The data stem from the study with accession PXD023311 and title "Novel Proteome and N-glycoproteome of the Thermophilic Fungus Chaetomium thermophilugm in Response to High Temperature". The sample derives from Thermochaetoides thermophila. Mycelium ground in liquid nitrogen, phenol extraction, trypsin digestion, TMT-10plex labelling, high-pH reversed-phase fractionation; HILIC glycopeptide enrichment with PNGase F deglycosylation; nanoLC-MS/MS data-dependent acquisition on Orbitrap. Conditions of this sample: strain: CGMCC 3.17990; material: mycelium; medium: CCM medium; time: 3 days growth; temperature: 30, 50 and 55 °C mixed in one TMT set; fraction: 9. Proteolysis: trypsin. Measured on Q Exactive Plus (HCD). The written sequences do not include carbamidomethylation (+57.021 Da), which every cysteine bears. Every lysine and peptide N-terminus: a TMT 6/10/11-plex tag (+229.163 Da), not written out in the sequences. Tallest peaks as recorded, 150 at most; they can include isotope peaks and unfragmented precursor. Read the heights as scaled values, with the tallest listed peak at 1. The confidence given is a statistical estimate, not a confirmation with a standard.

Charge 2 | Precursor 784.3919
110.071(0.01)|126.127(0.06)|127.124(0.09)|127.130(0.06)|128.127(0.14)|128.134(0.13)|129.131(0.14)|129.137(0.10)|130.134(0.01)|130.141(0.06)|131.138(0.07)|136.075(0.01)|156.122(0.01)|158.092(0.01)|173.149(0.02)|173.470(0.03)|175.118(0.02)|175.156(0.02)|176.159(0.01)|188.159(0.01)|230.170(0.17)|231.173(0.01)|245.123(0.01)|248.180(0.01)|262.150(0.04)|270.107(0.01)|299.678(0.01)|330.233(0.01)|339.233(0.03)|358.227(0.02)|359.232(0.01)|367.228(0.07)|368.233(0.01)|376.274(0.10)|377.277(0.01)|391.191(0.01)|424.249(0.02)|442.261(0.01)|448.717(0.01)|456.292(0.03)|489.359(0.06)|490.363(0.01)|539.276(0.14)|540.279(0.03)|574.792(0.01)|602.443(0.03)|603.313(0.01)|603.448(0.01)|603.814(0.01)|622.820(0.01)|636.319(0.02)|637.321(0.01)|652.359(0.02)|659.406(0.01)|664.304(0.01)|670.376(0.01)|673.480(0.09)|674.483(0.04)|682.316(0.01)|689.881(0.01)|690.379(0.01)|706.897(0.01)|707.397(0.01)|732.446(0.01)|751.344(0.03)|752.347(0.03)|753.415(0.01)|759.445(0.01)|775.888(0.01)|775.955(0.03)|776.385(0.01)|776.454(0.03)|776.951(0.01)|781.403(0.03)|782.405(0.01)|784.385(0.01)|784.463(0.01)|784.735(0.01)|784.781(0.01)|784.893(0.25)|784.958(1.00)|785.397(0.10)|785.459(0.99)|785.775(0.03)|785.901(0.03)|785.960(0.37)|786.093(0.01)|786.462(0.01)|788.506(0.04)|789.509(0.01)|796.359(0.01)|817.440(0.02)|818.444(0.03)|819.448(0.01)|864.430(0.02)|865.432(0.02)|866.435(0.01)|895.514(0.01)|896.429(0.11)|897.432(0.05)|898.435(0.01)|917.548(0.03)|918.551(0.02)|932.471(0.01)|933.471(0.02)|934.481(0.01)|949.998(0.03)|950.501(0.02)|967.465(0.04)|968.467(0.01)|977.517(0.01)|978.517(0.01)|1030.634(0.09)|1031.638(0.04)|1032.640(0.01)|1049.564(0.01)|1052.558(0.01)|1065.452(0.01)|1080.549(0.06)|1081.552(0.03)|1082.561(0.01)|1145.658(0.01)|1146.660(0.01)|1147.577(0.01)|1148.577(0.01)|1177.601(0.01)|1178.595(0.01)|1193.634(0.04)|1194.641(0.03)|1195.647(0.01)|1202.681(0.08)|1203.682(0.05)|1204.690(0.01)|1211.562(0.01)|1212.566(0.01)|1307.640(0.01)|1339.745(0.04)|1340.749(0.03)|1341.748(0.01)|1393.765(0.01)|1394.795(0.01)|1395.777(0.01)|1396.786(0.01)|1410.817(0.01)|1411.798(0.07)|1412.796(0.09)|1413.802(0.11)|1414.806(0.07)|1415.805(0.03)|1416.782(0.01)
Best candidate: QYDDILAEESR
Confidence: 0.90
Could also be: none close
Modifications: only the fixed ones
Calculated monoisotopic mass: 1566.7729 Da
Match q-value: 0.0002
Order taken from the database: Y2-D3, A7-E8
Matched peaks: 126.127 is reporter, 127.124 is reporter, 127.130 is reporter, 128.127 is reporter, 128.134 is reporter, 129.131 is reporter, 129.137 is reporter, 130.134 is reporter, 130.141 is reporter, 131.138 is reporter, 136.075 is Imm-Y, 158.092 is y1-NH3, 175.118 is y1, 230.170 is whole tag, 231.173 is whole tag iso1, 245.123 is y2-NH3, 262.150 is y2, 330.233 is a1, 358.227 is b1, 359.232 is b1 iso1, 391.191 is y3, 636.319 is b3, 751.344 is b4, 752.347 is b4 iso1, 817.440 is y7, 864.430 is b5, 932.471 is y8, 977.517 is b6, 1177.601 is b8
Probably mixed in: HGDIEDALLK (2+, m/z 784.95): 376.274 is y1, 424.249 is b2, 489.359 is y2, 539.276 is b3, 602.443 is y3, 652.359 is b4, 673.480 is y4, 781.403 is b5, 788.506 is y5, 896.429 is b6, 917.548 is y6, 967.465 is b7, 1030.634 is y7, 1080.549 is b8, 1145.658 is y8, 1193.634 is b9, 1202.681 is y9